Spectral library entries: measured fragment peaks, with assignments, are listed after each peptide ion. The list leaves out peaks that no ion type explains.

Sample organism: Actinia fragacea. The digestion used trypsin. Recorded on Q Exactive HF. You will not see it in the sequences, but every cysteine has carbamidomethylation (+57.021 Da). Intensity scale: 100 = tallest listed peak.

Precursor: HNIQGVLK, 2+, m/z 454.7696
[
101.071 = 6 = imm. Q
101.107 = 2 = imm. K
110.071 = 100 = imm. H
129.102 = 67 = y1-H2O
130.086 = 31 = y1-NH3
147.112 = 41 = y1
157.097 = 3 = internal GV
186.087 = 2 = internal QG
200.139 = 3 = internal NI-CO
224.114 = 3 = a2
228.133 = 2 = internal NI
235.082 = 5 = b2-NH3
242.149 = 3 = internal IQ
242.185 = 4 = y2-H2O
247.129 = 3 = b4 2+
252.108 = 24 = b2
260.196 = 19 = y2
275.639 = 4 = b5 2+
285.155 = 4 = internal QGV
299.170 = 2 = internal IQG
347.182 = 5 = b3-H2O
356.192 = 2 = internal NIQ
365.193 = 8 = b3
398.238 = 3 = internal IQGV
413.213 = 5 = internal NIQG
416.286 = 5 = y4
493.251 = 7 = b4
527.317 = 4 = y5-NH3
533.245 = 3 = b5-NH3
544.343 = 3 = y5
550.271 = 26 = b5
621.345 = 12 = a6
631.331 = 3 = b6-H2O
632.315 = 7 = b6-NH3
649.341 = 21 = b6
657.427 = 10 = y6
734.429 = 2 = a7
745.394 = 2 = b7-NH3
754.442 = 2 = y7-NH3
762.422 = 5 = b7
771.469 = 22 = y7
]
Confidence: 99%

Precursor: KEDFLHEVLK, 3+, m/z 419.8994
[
101.107 = 4 = a1
102.055 = 13 = imm. E
110.071 = 76 = imm. H
120.081 = 62 = imm. F
129.102 = 100 = y1-H2O
130.086 = 59 = y1-NH3
147.112 = 61 = y1
201.123 = 9 = internal EV-CO
217.081 = 4 = internal ED-CO
227.065 = 4 = internal ED-H2O
229.118 = 9 = internal EV
235.107 = 9 = internal DF-CO
240.133 = 5 = b2-H2O
241.117 = 4 = b2-NH3
245.076 = 12 = internal ED
251.149 = 4 = internal LH
258.143 = 6 = b2
260.196 = 18 = y2
263.101 = 4 = internal DF
267.108 = 13 = internal HE
313.186 = 15 = y5 2+
348.167 = 8 = internal HEV-H2O
356.144 = 10 = b3-NH3
359.264 = 10 = y3
366.176 = 14 = internal HEV
369.727 = 4 = y6 2+
373.168 = 5 = b3
377.180 = 20 = b6-NH3 2+
380.190 = 4 = internal LHE
385.694 = 18 = b6 2+
392.143 = 9 = internal EDF
414.223 = 15 = precursor-NH3 3+
414.557 = 16 = precursor-NH3 3+ iso1
441.702 = 43 = b7-NH3 2+
443.264 = 6 = y7 2+
450.215 = 32 = b7 2+
470.293 = 5 = y4-H2O
479.259 = 13 = internal LHEV
488.306 = 20 = y4
491.236 = 13 = b8-NH3 2+
499.746 = 5 = b8 2+
500.773 = 5 = y8 2+
503.212 = 14 = b4-NH3
520.236 = 4 = b4
556.291 = 10 = b9 2+
565.295 = 7 = y9 2+
565.797 = 8 = y9 2+ iso1
616.295 = 11 = b5-NH3
625.365 = 26 = y5
633.322 = 13 = b5
738.446 = 7 = y6
770.380 = 6 = b6
882.392 = 3 = b7-NH3
885.510 = 4 = y7
899.414 = 3 = b7
]
Confidence: 99%

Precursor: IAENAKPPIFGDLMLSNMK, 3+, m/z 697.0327
[
102.055 = 15 = imm. E
104.053 = 10 = imm. M
120.081 = 100 = imm. F
129.102 = 91 = y1-H2O
130.086 = 18 = y1-NH3
147.112 = 40 = y1
157.133 = 56 = a2
185.128 = 52 = b2
278.152 = 13 = y2
315.128 = 23 = internal AEN
320.123 = 11 = internal FGD
386.163 = 17 = internal AENA
392.194 = 18 = y3
479.227 = 34 = y4
499.245 = 9 = b5
592.309 = 31 = y5
627.311 = 19 = internal PPIFGD
723.350 = 36 = y6
731.872 = 41 = y13 2+
836.433 = 18 = y7
934.527 = 11 = b9
951.458 = 10 = y8
1008.480 = 30 = y9
1155.548 = 21 = y10
1365.681 = 11 = y12
1462.739 = 59 = y13
]
Confidence: 99%

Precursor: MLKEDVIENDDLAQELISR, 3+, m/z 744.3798
[
101.071 = 8 = imm. Q
102.055 = 12 = imm. E
104.053 = 33 = imm. M
157.133 = 5 = internal LA-CO
175.119 = 18 = y1
185.128 = 8 = internal LA
200.102 = 6 = internal AQ
201.123 = 10 = internal IS
215.138 = 10 = internal IE-CO
217.136 = 19 = a2
226.082 = 10 = internal EN-H2O
229.117 = 4 = internal DL
230.076 = 11 = internal ND
243.133 = 15 = internal IE
244.092 = 7 = internal EN
245.131 = 5 = b2
258.108 = 7 = internal QE
262.150 = 42 = y2
329.145 = 5 = internal AQE
344.144 = 7 = internal EDV
345.103 = 11 = internal NDD
364.207 = 11 = y6-H2O 2+
375.234 = 26 = y3
472.238 = 10 = internal KEDV
474.144 = 10 = internal ENDD
484.276 = 15 = internal QELI
488.317 = 40 = y4
502.268 = 6 = b4
594.279 = 4 = b10 2+
617.295 = 8 = b5
617.358 = 53 = y5
651.793 = 4 = b11 2+
652.296 = 4 = b11 2+ iso1
716.360 = 34 = b6
727.410 = 9 = y6-H2O
728.392 = 15 = y6-NH3
799.431 = 10 = y7-NH3
816.454 = 100 = y7
829.447 = 25 = b7
929.537 = 22 = y8
958.491 = 12 = b8
1044.565 = 21 = y9
1159.593 = 13 = y10
1273.639 = 12 = y11
1285.564 = 4 = b11-NH3
1286.561 = 4 = b11-NH3 iso1
1302.584 = 23 = b11
1402.668 = 5 = y12
]
Confidence: 99%